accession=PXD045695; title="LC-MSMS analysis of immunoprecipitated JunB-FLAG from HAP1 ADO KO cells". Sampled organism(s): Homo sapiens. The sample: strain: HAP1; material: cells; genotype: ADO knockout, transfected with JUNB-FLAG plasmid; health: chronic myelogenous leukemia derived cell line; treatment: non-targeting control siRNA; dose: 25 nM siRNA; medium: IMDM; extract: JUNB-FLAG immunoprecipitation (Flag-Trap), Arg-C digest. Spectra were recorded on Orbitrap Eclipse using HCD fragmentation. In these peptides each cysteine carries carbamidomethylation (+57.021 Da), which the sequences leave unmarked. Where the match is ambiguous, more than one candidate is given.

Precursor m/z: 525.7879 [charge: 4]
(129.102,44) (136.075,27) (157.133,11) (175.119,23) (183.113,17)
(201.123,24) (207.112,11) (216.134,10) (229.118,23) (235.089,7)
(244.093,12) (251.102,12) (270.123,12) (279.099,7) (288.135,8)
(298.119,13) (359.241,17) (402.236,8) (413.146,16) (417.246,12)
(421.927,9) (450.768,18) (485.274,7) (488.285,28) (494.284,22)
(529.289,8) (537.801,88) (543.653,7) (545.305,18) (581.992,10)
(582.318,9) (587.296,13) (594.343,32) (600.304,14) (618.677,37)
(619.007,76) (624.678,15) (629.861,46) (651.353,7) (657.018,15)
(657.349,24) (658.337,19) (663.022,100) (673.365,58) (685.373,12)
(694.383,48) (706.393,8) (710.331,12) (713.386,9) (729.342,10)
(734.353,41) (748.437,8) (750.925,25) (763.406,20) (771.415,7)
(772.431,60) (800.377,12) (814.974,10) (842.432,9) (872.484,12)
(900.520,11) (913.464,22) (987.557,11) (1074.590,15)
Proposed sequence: LDQDKIEALSSKVQQLER
How sure: near certain
Monoisotopic mass: 2099.1222 Da
Error: +0.1 ppm
Share of listed intensity explained: 59%
Cleavages seen: 16 of 17
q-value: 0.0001
Species: Homo sapiens
Fragment ions:
| m/z | ion |
|---|---|
| 175.119 | y1 |
| 417.246 | y3 |
| 545.305 | y4 |
| 673.365 | y5 |
| 772.431 | y6 |
| 900.520 | y7 |
| 450.768 | y7++ |
| 987.557 | y8 |
| 494.284 | y8++ |
| 1074.590 | y9 |
| 537.801 | y9++ |
| 594.343 | y10++ |
| 629.861 | y11++ |
| 694.383 | y12++ |
| 750.925 | y13++ |
| 814.974 | y14++ |
| 543.653 | y14+++ |
| 872.484 | y15++ |
| 581.992 | y15+++ |
| 624.678 | y16+++ |
| 663.022 | y17+++ |
| 229.118 | b2 |
| 600.304 | b5 |
| 713.386 | b6 |
| 842.432 | b7 |
| 913.464 | b8 |
| 485.274 | y8-H2O++ |
| 529.289 | y9-NH3++ |
| 685.373 | y12-H2O++ |
| 201.123 | a2 |
| 216.134 | int. SK |
| 244.093 | int. DQ |
| 402.236 | int. SSKV |